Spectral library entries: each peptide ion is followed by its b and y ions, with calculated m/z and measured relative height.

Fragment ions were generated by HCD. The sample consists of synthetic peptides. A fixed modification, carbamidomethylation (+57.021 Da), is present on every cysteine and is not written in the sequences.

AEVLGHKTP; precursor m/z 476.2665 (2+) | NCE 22
```text
116.071:836 (y1)
201.087:260 (b2)
217.118:131 (y2)
300.155:191 (b3)
376.227:381 (y7^2)
418.735:603 (b8^2)
539.294:206 (y5)
652.378:125 (y6)
735.415:158 (b7)
751.446:134 (y7)
836.462:1000 (b8)
```

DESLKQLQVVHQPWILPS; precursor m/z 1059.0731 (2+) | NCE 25
```text
203.103:116 (y2)
245.077:7 (b2)
316.187:80 (y3)
332.109:36 (b3)
445.193:13 (b4)
573.288:16 (b5)
615.350:7 (y5)
701.346:29 (b6)
703.375:53 (b12^2)
712.403:85 (y6)
751.902:18 (b13^2)
814.430:54 (b7)
840.461:29 (y7)
844.941:171 (b14^2)
901.483:470 (b15^2)
937.038:22 (y16^2)
942.489:32 (b8)
958.025:1000 (b16^2)
977.520:55 (y8)
1001.560:20 (y17^2)
1006.552:47 (b17^2)
1041.557:40 (b9)
1076.589:27 (y9)
1140.626:44 (b10)
1175.657:14 (y10)
1277.685:32 (b11)
1405.743:65 (b12)
1416.800:11 (y12)
```

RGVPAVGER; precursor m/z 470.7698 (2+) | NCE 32
```text
175.119:1000 (y1)
205.629:7 (b4^2)
214.130:44 (b2)
290.682:25 (b6^2)
304.162:17 (y2)
313.198:172 (b3)
314.674:115 (y6^2)
319.193:18 (b7^2)
361.183:56 (y3)
364.208:11 (y7^2)
410.251:13 (b4)
460.251:54 (y4)
481.288:357 (b5)
531.289:54 (y5)
580.357:356 (b6)
628.341:570 (y6)
637.378:243 (b7)
727.410:101 (y7)
766.421:470 (b8)
784.431:524 (y8)
```

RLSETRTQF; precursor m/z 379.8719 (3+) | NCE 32
```text
166.086:1000 (y1)
270.192:897 (b2)
357.224:728 (b3)
372.212:630 (b6^2)
422.735:253 (b7^2)
486.267:664 (b4)
486.765:482 (b8^2)
551.294:120 (y4)
587.315:81 (b5)
652.341:107 (y5)
```

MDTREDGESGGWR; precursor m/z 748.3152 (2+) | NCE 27
```text
175.119:15 (y1)
247.075:3 (b2)
475.241:4 (y4)
504.223:5 (b4)
562.273:36 (y5)
625.281:1000 (y11^2)
633.266:4 (b5)
863.364:11 (y8)
934.357:24 (b8)
992.407:13 (y9)
1135.432:4 (b11)
1321.511:5 (b12)
```

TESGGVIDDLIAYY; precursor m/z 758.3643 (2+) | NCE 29
```text
182.081:596 (y1)
231.098:200 (b2)
318.130:38 (b3)
345.145:1000 (y2)
416.182:108 (y3)
432.173:26 (b5)
529.266:70 (y4)
531.241:142 (b6)
642.350:22 (y5)
644.325:128 (b7)
757.377:94 (y6)
759.352:57 (b8)
874.379:278 (b9)
987.463:617 (b10)
1100.547:156 (b11)
1171.584:255 (b12)
1334.647:25 (b13)
```

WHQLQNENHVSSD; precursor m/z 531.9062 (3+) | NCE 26
```text
134.045:1000 (y1)
221.077:669 (y2)
324.146:383 (b2)
404.198:251 (b6^2)
452.204:328 (b3)
565.288:375 (b4)
594.271:558 (b9^2)
635.787:204 (y11^2)
643.805:222 (b10^2)
687.321:578 (b11^2)
693.347:214 (b5)
901.365:311 (y8)
1050.475:194 (b8)
```

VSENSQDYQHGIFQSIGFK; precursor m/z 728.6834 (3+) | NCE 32
```text
147.113:457 (y1)
187.108:642 (b2)
294.181:299 (y2)
351.203:1000 (y3)
464.287:236 (y4)
517.225:51 (b5)
551.319:451 (y5)
567.309:376 (y10^2)
679.377:271 (y6)
712.870:343 (y12^2)
770.383:420 (y13^2)
826.446:783 (y7)
834.412:195 (y14^2)
877.928:680 (y15^2)
934.950:710 (y16^2)
939.530:117 (y8)
996.551:833 (y9)
999.471:467 (y17^2)
1042.987:733 (y18^2)
1133.610:593 (y10)
1261.669:92 (y11)
1424.732:85 (y12)
1539.759:98 (y13)
```

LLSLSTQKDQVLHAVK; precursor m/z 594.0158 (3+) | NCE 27
```text
147.113:82 (y1)
227.175:205 (b2)
246.181:19 (y2)
314.207:47 (b3)
317.218:22 (y3)
454.277:46 (y4)
493.779:26 (b9^2)
557.809:19 (b10^2)
567.361:24 (y5)
633.862:44 (y11^2)
677.378:200 (y12^2)
733.920:117 (y13^2)
777.436:1000 (y14^2)
833.978:138 (y15^2)
```

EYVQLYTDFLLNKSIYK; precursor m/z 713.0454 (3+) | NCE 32
```text
147.113:414 (y1)
293.113:659 (b2)
310.176:473 (y2)
423.260:45 (y3)
510.292:238 (y4)
563.337:147 (y9^2)
620.850:146 (y10^2)
638.387:67 (y5)
671.374:444 (y11^2)
752.430:347 (y6)
752.906:1000 (y12^2)
809.448:701 (y13^2)
873.477:430 (y14^2)
923.011:269 (y15^2)
978.598:211 (y8)
1004.543:52 (y16^2)
1125.667:213 (y9)
1240.694:184 (y10)
1341.741:239 (y11)
1504.805:136 (y12)
```

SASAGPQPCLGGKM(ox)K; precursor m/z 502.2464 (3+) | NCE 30
```text
147.113:68 (y1)
159.076:712 (b2)
240.136:43 (y4^2)
246.108:155 (b3)
294.148:80 (y2)
374.167:43 (b5)
405.204:11 (y7^2)
422.243:47 (y3)
453.730:383 (y8^2)
479.265:43 (y4)
517.760:31 (y9^2)
536.286:209 (y5)
566.286:450 (y10^2)
594.797:1000 (y11^2)
599.278:12 (b7)
630.315:419 (y12^2)
649.370:117 (y6)
673.831:738 (y13^2)
709.350:36 (y14^2)
809.401:49 (y7)
906.454:969 (y8)
1034.512:29 (y9)
1131.565:26 (y10)
1188.586:9 (y11)
```

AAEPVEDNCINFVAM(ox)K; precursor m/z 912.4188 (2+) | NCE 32
```text
143.081:595 (b2)
147.113:196 (y1)
272.124:192 (b3)
294.148:493 (y2)
365.185:1000 (y3)
369.177:132 (b4)
464.254:374 (y4)
468.245:140 (b5)
556.765:22 (y9^2)
597.288:64 (b6)
611.322:234 (y5)
725.365:447 (y6)
776.860:579 (y13^2)
838.449:190 (y7)
986.388:44 (b9)
998.480:136 (y8)
1112.523:179 (y9)
1213.515:30 (b11)
1227.550:295 (y10)
1356.592:401 (y11)
1455.661:96 (y12)
1552.713:150 (y13)
```

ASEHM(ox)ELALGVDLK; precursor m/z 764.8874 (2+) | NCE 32
```text
147.113:602 (y1)
159.076:30 (b2)
260.197:1000 (y2)
375.224:480 (y3)
425.178:396 (b4)
443.192:54 (b8^2)
474.292:78 (y4)
528.245:31 (b10^2)
531.314:405 (y5)
572.213:187 (b5)
621.332:470 (y11^2)
635.293:31 (b12^2)
644.398:290 (y6)
685.853:29 (y12^2)
701.256:238 (b6)
715.435:304 (y7)
729.369:107 (y13^2)
814.340:313 (b7)
828.519:211 (y8)
885.377:420 (b8)
957.562:363 (y9)
998.461:248 (b9)
1055.483:220 (b10)
1104.597:208 (y10)
1154.551:64 (b11)
1241.656:23 (y11)
1269.578:278 (b12)
1382.662:36 (b13)
```

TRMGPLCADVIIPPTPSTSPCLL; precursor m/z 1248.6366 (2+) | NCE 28
```text
258.156:6 (b2)
389.197:9 (b3)
405.217:18 (y3)
446.218:5 (b4)
502.269:217 (y4)
589.301:43 (y5)
656.355:8 (b6)
664.347:3 (b12^2)
690.349:8 (y6)
777.381:4 (y7)
816.385:6 (b7)
874.434:152 (y8)
887.423:7 (b8)
975.482:26 (y9)
1002.450:95 (b9)
1046.532:4 (b20^2)
1072.534:33 (y10)
1101.518:32 (b10)
1126.547:11 (b21^2)
1169.587:1000 (y11)
1183.089:4 (b22^2)
1214.602:109 (b11)
1282.671:31 (y12)
1327.686:736 (b12)
1424.739:13 (b13)
1622.839:43 (b15)
1680.888:5 (y16)
1806.924:4 (b17)
1907.972:4 (b18)
1995.004:11 (b19)
```